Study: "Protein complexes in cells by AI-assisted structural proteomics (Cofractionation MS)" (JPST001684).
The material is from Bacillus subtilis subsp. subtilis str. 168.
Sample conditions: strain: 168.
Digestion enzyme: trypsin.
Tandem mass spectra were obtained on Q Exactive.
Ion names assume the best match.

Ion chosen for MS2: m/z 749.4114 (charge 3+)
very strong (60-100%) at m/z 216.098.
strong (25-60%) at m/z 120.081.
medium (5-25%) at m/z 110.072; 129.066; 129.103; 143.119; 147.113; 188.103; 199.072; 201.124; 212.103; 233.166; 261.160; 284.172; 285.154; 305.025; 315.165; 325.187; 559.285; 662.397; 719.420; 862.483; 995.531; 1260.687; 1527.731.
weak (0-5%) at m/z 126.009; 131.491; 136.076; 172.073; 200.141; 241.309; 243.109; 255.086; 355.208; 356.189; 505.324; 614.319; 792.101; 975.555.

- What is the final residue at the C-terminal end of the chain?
  Lysine (K).

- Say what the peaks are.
  y1 +K at 147.11, y2 +H at 284.17, y3 +A at 355.21, y6 +PPL at 662.40, y7 +G at 719.42, y8 +E[Methyl] at 862.48, y9 +I at 975.56, y12 +GDI at 1260.69, b2 +TN at 216.10, b3 +V at 315.17, y1-H2O at 129.10, b2-NH3 at 199.07, a2 at 188.10, PN internal at 212.10, PNI internal at 325.19, PNIYA internal at 559.29, imm(H) at 110.07, imm(Y) at 136.08

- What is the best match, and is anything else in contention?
  TNVPNIYAIGDIIE[Methyl]GPPLAHK
ID confidence: 0.90

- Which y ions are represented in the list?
  y1, y2, y3, y6, y7, y8, y9 and y12.

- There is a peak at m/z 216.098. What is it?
  m/z 216.098 is due to b2, that is, the first 2 residues (TN), charge 1+.

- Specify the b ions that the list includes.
  b2 and b3.